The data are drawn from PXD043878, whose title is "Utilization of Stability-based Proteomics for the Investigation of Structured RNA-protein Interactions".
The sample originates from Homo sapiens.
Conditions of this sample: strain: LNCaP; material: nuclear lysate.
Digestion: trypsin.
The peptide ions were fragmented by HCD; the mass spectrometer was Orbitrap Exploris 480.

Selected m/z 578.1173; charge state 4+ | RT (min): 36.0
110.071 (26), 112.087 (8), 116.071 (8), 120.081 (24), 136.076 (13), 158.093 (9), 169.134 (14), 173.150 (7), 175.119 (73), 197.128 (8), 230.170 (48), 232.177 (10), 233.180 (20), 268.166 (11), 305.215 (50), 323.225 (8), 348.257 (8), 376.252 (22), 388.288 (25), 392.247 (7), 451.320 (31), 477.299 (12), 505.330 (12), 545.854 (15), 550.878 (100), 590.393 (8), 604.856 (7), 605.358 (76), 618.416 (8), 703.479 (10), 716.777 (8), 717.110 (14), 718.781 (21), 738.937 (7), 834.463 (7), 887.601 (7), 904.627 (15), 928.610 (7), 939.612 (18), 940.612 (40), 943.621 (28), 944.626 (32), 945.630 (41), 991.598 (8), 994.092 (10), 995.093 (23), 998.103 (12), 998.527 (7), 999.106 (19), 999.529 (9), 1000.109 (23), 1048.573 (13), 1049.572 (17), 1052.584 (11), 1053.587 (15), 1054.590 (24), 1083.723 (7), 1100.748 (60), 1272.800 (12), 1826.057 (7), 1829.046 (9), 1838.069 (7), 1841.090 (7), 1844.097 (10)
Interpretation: [TMTpro]-ATQK[TMTpro]GDPVAILK[TMTpro]R
Confidence: 99%
PTMs: a TMTpro tag on the N-terminus, a TMTpro tag on K4 and a TMTpro tag on K12
Elemental formula: C85[13C]21H184N22[15N]6O27
Monoisotopic mass: 2308.4412 Da
Explained intensity: 40%
Bond coverage: 8 of 12
Species: Homo sapiens
Peak annotations:
110.071 26 ?
112.087 8 Imm-R-NH3
116.071 8 ?
120.081 24 ?
136.076 13 ?
158.093 9 y1-NH3
169.134 14 ?
173.150 7 ?
175.119 73 y1
197.128 8 ?
230.170 48 ?
232.177 10 ?
233.180 20 ?
268.166 11 internal-PVA
305.215 50 tag ion
323.225 8 ?
348.257 8 a1
376.252 22 b1
388.288 25 ?
392.247 7 ?
451.320 31 ?
477.299 12 b2
505.330 12 ?
545.854 15 ?
550.878 100 y7++
590.393 8 y2-NH3
604.856 7 ?
605.358 76 b3
618.416 8 ?
703.479 10 y3-NH3
716.777 8 ?
717.110 14 ?
718.781 21 ?
738.937 7 b9++
834.463 7 ?
887.601 7 y5-NH3
904.627 15 y5
928.610 7 ?
939.612 18 ?
940.612 40 ?
943.621 28 ?
944.626 32 ?
945.630 41 ?
991.598 8 ?
994.092 10 ?
995.093 23 ?
998.103 12 ?
998.527 7 ?
999.106 19 ?
999.529 9 ?
1000.109 23 ?
1048.573 13 ?
1049.572 17 ?
1052.584 11 ?
1053.587 15 ?
1054.590 24 ?
1083.723 7 y7-NH3
1100.748 60 y7
1272.800 12 y9
1826.057 7 ?
1829.046 9 ?
1838.069 7 ?
1841.090 7 ?
1844.097 10 ?